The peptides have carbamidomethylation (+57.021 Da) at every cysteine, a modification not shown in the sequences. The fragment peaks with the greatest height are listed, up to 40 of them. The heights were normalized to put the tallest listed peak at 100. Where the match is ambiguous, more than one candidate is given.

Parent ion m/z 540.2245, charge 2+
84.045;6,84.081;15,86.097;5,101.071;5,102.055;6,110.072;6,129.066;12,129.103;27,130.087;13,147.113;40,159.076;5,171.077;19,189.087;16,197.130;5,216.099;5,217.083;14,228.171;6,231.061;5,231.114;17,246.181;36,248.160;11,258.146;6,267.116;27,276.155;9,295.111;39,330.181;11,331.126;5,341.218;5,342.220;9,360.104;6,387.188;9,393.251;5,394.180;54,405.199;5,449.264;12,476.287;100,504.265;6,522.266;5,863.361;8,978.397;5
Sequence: TDDDEVEEK [0.99]
Molecular formula: C42H66N10O23 | Calculated mass: 1078.4302 Da | Error: +3.9 ppm | Backbone bonds with an ion: 6 of 8 | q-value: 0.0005 | From protein: NCAM (Neural cell adhesion molecule) homolog (ncam-1, Q8MQ86) | Protein positions: 749-757 | Organism: Caenorhabditis elegans | Order not shown by the fragments: D3-E5
Annotation: 147.113 = y1; 129.103 = y1-H2O; 189.087 = a2; 84.081 = imm(K-NH3); 217.083 = b2; 130.087 = y1-NH3; 276.155 = y2; 387.188 = y3-H2O; 863.361 = y7; 360.104 = int. DDE; 84.045 = imm(E-H2O); 102.055 = imm(E); 258.146 = y2-H2O; 504.265 = y4; 978.397 = y8; 405.199 = y3

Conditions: Organisms in this study: Caenorhabditis elegans and Homo sapiens. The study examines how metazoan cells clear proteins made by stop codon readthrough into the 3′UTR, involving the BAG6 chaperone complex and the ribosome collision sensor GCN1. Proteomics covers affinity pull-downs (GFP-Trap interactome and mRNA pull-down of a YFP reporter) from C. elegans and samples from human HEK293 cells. enzyme=trypsin. Fragment spectra were generated by HCD and measured on Q Exactive HF.